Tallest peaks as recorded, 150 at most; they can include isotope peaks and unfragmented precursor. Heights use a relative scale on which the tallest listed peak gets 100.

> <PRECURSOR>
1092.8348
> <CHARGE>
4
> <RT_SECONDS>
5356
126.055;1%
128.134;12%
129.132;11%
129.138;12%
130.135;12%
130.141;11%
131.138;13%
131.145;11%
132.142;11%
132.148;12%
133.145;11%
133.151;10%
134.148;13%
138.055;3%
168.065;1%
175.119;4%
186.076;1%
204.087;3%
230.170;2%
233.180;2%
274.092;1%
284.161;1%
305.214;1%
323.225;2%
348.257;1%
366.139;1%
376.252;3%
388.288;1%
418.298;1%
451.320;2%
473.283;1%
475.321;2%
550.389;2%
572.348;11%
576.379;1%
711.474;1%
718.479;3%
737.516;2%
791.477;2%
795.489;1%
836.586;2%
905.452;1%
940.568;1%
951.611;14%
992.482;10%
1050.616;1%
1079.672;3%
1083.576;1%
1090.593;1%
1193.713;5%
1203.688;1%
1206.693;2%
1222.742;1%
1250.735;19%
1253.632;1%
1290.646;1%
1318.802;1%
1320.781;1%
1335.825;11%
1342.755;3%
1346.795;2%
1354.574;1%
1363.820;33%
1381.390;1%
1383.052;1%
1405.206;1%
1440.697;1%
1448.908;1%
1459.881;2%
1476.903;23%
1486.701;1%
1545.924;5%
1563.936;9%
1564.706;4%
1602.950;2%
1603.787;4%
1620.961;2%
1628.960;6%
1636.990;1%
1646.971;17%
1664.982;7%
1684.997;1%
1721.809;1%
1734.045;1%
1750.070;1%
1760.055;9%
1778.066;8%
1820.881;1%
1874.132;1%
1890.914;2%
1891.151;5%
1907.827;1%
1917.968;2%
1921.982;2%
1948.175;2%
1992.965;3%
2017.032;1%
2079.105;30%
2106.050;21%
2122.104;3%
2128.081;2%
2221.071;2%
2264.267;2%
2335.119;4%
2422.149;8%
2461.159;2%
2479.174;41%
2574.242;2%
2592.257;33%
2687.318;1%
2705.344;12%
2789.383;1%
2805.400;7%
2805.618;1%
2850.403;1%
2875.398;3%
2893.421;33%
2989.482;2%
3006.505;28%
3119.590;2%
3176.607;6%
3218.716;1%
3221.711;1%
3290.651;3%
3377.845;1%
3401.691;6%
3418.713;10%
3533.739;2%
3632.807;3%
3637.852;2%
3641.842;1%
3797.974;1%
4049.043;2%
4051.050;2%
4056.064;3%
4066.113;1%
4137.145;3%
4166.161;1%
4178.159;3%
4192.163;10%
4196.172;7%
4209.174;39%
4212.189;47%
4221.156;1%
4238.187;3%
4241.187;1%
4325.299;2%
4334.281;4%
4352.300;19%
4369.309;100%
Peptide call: [TMTpro]-K[TMTpro]VDQNGIISTLLGSNDLTAVRPLSC[Carbamidomethyl]DSSMDVAQVR
Estimated probability: 99%
Molecular formula: C172[13C]14H317N49[15N]4O62S2
Share of listed intensity explained: 39%
Backbone bonds with an ion: 22 of 34
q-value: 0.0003
From protein: Teneurin-2 (Tenm2, Q9R1K2)
Protein positions: 1379-1413
Protein's organism: Rattus norvegicus
Precursor neutral mass: 4367.310 Da
Identified fragments: 175.12 (y1), 473.28 (y4), 572.35 (y5), 905.45 (y8), 992.48 (y9), 1354.57 (y12), 1564.71 (y14), 1890.91 (y17), 2805.40 (y26), 737.52 (b1), 836.59 (b2), 951.61 (b3), 1079.67 (b4), 1193.71 (b5), 1250.74 (b6), 1363.82 (b7), 1476.90 (b8), 1563.94 (b9), 1664.98 (b10), 1778.07 (b11), 1891.15 (b12), 1948.18 (b13), 2264.27 (b16), 2461.16 (y23-17), 2574.24 (y24-17), 2687.32 (y25-17), 2875.40 (y27-17), 1346.80 (b7-17), 1459.88 (b8-17), 1545.92 (b9-18), 1646.97 (b10-18), 1760.06 (b11-18), 1874.13 (b12-17), 1222.74 (a6), 1335.83 (a7), 1448.91 (a8), 1636.99 (a10), 1750.07 (a11), 305.21 (intact tag), 128.13 (tag reporter), 129.13 (tag reporter), 129.14 (tag reporter), 130.14 (tag reporter), 130.14 (tag reporter), 131.14 (tag reporter), 131.15 (tag reporter), 132.14 (tag reporter), 132.15 (tag reporter), 133.15 (tag reporter), 133.15 (tag reporter), 134.15 (tag reporter)

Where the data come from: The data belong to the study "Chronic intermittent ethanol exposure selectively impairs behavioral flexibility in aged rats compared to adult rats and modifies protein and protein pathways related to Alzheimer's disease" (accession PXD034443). Material from Rattus norvegicus was analysed. Sample conditions: material: hippocampus; time: aged (70 weeks old at start); tmt mix: ethanol gavage and water gavage rats; fraction: 15. The protein sample was treated with trypsin for digestion. Spectra were acquired on Q Exactive HF.